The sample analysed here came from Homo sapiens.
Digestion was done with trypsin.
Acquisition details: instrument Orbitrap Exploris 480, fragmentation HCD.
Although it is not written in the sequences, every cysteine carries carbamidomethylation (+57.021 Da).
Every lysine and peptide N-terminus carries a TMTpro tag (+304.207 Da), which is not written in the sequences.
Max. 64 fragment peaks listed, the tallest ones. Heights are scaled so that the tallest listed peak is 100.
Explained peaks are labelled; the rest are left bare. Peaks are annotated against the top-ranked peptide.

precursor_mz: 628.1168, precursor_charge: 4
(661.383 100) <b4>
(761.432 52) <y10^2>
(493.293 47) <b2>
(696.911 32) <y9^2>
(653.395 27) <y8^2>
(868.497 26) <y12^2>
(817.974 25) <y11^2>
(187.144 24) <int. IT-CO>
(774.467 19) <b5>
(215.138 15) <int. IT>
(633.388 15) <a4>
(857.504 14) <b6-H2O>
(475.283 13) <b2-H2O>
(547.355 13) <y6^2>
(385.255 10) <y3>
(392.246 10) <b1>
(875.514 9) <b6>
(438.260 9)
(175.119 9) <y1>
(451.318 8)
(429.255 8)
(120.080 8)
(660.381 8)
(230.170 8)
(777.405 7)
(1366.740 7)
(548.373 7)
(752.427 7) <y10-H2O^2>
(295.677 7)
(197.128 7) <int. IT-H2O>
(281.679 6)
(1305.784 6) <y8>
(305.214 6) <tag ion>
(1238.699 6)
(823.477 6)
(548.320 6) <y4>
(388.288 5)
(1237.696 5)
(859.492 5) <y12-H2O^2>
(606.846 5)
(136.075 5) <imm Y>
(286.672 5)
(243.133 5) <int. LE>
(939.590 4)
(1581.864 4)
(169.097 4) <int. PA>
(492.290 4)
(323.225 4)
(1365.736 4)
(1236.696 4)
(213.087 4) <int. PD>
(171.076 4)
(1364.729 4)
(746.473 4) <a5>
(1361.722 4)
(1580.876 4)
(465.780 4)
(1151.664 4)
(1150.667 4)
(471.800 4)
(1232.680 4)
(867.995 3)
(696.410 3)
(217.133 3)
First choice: STPAITLESPDIKYPLR, near certain, 99%
Theoretical neutral mass: 2508.4449 Da
Explained intensity: 74%
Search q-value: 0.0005